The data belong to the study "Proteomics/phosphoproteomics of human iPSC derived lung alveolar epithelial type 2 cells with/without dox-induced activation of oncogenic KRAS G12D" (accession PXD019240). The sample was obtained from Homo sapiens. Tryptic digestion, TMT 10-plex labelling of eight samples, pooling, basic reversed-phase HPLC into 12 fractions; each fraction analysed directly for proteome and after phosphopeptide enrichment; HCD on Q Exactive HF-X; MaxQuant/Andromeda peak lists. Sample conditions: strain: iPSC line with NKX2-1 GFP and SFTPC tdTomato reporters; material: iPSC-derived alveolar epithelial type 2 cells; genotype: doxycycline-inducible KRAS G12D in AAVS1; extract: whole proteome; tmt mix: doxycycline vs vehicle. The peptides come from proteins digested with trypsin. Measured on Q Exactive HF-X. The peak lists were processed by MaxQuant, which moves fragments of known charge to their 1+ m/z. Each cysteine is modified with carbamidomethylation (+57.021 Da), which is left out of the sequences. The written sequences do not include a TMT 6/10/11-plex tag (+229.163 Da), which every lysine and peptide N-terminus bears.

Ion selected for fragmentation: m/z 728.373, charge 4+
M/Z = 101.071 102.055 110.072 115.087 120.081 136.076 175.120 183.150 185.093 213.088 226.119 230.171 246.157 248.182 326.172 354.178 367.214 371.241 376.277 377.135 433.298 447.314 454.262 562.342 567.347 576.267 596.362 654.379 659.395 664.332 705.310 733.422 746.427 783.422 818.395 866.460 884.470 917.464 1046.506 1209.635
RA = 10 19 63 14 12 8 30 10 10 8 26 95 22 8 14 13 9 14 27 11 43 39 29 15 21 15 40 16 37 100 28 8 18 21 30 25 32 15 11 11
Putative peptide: SHISETPLDSESPQQAEVSPDAK
Certainty: very high
Alternatives: none in contention
Chemical formula: C118[13C]8H202N30[15N]2O46
Share of listed intensity explained: 52%
Backbone bonds with an ion: 11 of 22
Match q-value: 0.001
Protein match: Very large A-kinase anchor protein (CRYBG3, Q68DQ2)
Protein positions: 618-640
Taxon: Homo sapiens
Precursor neutral mass: 2909.463 Da
Matched peaks: 101.07 (imm(Q)), 102.06 (imm(E)), 110.07 (imm(H)), 230.17 (intact tag), 326.17 (int. PLD), 354.18 (int. PQQ), 376.28 (y1), 447.31 (y2), 454.26 (b2), 562.34 (y3), 567.35 (b3), 654.38 (b4), 659.40 (y4), 746.43 (y5), 783.42 (b5), 866.46 (b6-H2O), 884.47 (b6), 1209.64 (b9)